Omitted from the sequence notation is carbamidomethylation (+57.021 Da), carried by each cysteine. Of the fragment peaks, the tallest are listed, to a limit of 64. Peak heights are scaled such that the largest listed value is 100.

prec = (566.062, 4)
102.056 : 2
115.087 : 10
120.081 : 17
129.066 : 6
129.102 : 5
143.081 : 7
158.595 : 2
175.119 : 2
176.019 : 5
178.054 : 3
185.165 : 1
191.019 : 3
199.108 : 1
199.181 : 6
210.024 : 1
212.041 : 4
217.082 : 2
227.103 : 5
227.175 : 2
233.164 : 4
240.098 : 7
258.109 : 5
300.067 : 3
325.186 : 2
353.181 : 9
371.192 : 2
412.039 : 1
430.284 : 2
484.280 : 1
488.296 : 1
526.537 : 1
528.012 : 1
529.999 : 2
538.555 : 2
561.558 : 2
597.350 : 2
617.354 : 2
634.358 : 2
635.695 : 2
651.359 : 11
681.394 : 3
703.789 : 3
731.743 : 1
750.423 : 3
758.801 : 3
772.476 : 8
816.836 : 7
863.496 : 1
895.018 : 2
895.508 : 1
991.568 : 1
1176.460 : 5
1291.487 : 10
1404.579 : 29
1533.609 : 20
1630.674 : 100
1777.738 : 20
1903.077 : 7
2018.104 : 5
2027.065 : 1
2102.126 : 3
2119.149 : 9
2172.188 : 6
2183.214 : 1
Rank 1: AATDNGGSLIKELQLVYNKAR (firm)
Formula: C98H165N29O32; Theoretical neutral mass: 2260.2175 Da; Matched intensity: 20%; Organism: Escherichia coli
Peak labels: 102.056 is imm E; 115.087 is a2+; 143.081 is b2+; 175.119 is y1+; 488.296 is y4+; 529.999 is y13+++; 561.558 is prec-H2O++++; 617.354 is y10++; 651.359 is y5+; 681.394 is y11++; 750.423 is y6+; 863.496 is y7+; 895.018 is y16++; 991.568 is y8+; 1903.077 is y17+; 2018.104 is y18+; 2102.126 is y19-NH3+; 2119.149 is y19+; 2172.188 is y20-H2O+

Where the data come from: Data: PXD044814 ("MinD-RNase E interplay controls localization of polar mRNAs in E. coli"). The biological source of the sample is Escherichia coli. Enzyme used for proteolysis: trypsin. Instrument: Q Exactive Plus. Peaks come from MaxQuant's processed lists, in which most multiply charged fragments are given as 1+.